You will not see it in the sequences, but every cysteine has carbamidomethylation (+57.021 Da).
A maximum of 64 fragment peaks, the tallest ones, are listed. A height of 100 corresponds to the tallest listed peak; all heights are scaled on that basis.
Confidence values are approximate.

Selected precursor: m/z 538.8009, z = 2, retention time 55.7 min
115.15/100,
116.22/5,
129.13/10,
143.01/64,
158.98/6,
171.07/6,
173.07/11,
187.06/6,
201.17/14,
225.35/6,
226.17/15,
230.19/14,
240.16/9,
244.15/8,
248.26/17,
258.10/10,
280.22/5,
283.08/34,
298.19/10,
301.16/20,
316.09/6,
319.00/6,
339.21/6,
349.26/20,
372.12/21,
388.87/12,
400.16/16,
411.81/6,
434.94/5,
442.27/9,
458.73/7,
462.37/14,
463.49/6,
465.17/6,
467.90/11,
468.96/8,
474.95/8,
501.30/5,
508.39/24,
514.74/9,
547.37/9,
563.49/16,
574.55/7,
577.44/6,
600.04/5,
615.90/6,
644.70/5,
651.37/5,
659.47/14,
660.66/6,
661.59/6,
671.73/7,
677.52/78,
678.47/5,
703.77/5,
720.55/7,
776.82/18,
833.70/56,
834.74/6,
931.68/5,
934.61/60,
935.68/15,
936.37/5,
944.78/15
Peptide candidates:
1) [Carbamyl]-VTGVNTLTTK, probability 90%
Modified residues: carbamylation on the N-terminus; Calculated monoisotopic mass: 1075.5873 Da; Precursor error: -0.1 ppm; Bonds covered: 8 of 9; Protein match: Large ribosomal subunit protein uL23 (rplW, A9W4Q3); Neutral mass: 1075.587 Da; Order not fixed by the main ion series: T9-K10
Fragment matches: 115.15 is a1, 677.52 is y6, 143.01 is b1, 934.61 is y9, 833.70 is y8, 283.08 is b3-H2O, 349.26 is y3, 301.16 is b3, 248.26 is y2, 563.49 is y5, 400.16 is b4, 226.17 is b2-H2O, 935.68 is y9 isotope, 659.47 is y6-H2O, 462.37 is y4, 230.19 is y2-H2O, 388.87 is y7^2+, 467.90 is y9^2+, 129.13 is y1-H2O, 244.15 is b2, 660.66 is y6-H2O isotope, 834.74 is y8 isotope, 678.47 is y6 isotope

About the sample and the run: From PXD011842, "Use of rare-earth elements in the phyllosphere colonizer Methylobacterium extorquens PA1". The material is from Methylorubrum extorquens PA1. Sample conditions: strain: PA1; material: bacterial cells. Proteolysis was carried out with trypsin. MS instrument: Orbitrap Fusion | fragmentation: HCD. The fragment scans are low resolution (about ±0.5 m/z).